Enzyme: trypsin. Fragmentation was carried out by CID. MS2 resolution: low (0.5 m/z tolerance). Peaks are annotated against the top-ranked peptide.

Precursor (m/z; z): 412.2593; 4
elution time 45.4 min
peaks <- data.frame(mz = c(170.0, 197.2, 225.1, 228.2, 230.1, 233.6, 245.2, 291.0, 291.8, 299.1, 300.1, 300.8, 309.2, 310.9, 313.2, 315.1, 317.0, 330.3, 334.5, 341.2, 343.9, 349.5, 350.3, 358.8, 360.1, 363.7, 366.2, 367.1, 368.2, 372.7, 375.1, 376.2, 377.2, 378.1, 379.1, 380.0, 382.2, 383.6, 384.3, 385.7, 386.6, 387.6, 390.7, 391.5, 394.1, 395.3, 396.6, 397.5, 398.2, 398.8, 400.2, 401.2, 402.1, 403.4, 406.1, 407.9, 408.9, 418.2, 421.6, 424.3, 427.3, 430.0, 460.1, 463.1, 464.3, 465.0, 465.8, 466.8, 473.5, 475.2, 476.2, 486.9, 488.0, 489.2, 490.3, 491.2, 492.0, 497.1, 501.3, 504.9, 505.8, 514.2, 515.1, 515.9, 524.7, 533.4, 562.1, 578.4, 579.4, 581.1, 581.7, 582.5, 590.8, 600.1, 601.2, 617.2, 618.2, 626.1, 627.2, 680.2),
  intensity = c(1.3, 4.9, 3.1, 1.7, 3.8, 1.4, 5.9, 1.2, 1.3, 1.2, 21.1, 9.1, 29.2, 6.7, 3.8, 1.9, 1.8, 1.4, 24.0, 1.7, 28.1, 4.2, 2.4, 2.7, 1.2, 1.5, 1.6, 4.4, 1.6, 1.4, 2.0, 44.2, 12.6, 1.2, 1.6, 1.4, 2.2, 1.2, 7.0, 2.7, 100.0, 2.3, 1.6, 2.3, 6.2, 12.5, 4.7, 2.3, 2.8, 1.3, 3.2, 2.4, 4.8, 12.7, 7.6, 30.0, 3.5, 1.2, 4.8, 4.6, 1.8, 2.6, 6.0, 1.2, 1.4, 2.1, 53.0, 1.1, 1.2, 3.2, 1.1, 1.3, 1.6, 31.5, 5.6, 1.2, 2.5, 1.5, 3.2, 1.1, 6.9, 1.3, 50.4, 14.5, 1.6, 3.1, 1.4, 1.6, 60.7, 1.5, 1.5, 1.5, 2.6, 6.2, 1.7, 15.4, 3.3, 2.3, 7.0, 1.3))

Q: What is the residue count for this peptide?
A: It has 10 residues.

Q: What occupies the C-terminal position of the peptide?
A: K (lysine).

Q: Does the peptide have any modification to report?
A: Yes, it bears a TMT 6/10/11-plex tag on the N-terminus and a TMT 6/10/11-plex tag on K10.

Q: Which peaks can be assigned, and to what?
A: y1 +K[TMT6plex] = 376.2 | y2 +L = 489.2 | y3 +Q = 617.2 | y3++ = 309.2 | b1 +[TMT6plex]-H = 367.1 | b6++ = 465.8 | b7++ +V = 515.1 | b7+++ = 343.9 | b8++ +Q = 579.4 | b8+++ = 386.6 | parent-H2O++++ = 407.9 | b1 iso1 = 368.2 | y1 iso1 = 377.2 | y2 iso1 = 490.3 | y3 iso1 = 618.2

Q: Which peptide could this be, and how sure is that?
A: [TMT6plex]-HVDVHLVQLK[TMT6plex], probability 0.99